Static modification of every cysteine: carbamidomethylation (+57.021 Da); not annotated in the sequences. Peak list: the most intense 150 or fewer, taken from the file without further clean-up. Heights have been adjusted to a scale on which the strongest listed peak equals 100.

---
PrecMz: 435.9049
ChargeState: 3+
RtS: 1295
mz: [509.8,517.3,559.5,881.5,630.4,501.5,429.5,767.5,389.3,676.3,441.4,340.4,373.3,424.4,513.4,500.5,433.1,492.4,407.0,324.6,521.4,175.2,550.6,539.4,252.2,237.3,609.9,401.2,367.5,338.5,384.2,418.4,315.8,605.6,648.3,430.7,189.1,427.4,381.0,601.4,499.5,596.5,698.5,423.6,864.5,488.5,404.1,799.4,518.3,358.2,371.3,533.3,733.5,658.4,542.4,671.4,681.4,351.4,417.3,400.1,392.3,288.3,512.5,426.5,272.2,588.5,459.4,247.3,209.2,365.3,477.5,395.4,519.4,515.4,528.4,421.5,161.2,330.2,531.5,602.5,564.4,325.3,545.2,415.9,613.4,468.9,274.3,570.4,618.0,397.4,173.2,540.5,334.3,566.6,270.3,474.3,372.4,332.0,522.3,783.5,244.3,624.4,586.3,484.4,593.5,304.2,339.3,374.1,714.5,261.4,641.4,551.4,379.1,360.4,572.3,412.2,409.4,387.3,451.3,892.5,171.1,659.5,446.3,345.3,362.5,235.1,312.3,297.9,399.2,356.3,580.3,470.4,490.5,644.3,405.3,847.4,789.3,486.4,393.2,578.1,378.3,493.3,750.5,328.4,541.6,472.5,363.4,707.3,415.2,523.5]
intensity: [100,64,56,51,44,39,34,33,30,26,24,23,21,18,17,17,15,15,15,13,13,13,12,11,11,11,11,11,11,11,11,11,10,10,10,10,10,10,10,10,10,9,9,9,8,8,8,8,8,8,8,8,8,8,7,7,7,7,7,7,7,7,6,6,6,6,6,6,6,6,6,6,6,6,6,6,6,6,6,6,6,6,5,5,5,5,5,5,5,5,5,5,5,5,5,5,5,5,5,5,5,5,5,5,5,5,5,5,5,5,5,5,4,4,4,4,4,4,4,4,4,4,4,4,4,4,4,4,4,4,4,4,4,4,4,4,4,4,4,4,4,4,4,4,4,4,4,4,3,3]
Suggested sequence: STVHNHLQTLR, probability 99%
Modifications: none
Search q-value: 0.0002
Observed mass: 1304.693 Da
Ion assignments: 509.8 y8²⁺ or b9²⁺ | 517.3 y4 | 559.5 y9²⁺ | 881.5 y7 | 630.4 y5 | 767.5 y6 | 389.3 y3 | 676.3 b6 | 441.4 y7²⁺ | 340.4 y8³⁺ or b9³⁺ | 175.2 y1 | 539.4 b5 | 609.9 y10²⁺ | 384.2 y6²⁺ | 315.8 y5²⁺ | 189.1 b2 | 864.5 y7-NH3 | 518.3 y4 M+1 | 540.5 b5 M+1

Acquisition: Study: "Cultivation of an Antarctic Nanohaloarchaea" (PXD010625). Recorded for this sample: run type: fraction series; organism: Candidatus Nanohaloarchaeum antarcticus with Halorubrum lacusprofundi (enrichment co-culture); material: cells (whole cell protein extract); extract: SDS-PAGE gel slice, in-gel trypsin digest; fraction: gel slice below 52 kDa. Proteolysis: trypsin. Data acquired on Orbitrap Fusion Lumos. Fragment tolerance: 0.5 m/z.